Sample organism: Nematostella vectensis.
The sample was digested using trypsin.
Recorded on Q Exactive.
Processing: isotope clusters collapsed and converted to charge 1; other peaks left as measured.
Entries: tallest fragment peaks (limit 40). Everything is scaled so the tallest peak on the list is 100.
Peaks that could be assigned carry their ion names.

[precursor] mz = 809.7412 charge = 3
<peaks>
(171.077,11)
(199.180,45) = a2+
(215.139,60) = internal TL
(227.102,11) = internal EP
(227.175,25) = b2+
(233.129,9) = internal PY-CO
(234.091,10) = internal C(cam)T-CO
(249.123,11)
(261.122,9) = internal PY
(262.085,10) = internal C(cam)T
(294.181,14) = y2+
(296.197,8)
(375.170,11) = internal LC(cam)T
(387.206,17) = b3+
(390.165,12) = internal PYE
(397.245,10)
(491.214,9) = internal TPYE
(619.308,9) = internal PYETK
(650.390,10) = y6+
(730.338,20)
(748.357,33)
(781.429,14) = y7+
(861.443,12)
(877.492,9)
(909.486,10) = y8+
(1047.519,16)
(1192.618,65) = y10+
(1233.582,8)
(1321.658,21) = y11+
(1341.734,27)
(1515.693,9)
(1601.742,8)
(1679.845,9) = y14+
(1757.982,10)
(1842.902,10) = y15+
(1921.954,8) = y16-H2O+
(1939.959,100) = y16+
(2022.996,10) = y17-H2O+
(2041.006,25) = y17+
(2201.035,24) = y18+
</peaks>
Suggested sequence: LLC(cam)TPYETKEPWQMAATLFK 99%
Elemental formula: C112H171N25O31S2
Calculated mass: 2426.2014 Da
Intensity explained: 74%
Backbone bonds with an ion: 11 of 19
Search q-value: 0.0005
From protein: Decapping nuclease (NEMVEDRAFT_v1g143699, A7T2Z4)
Organism: Nematostella vectensis
Order not shown by the fragments: E7-K9, P11-W12, A15-L18, F19-K20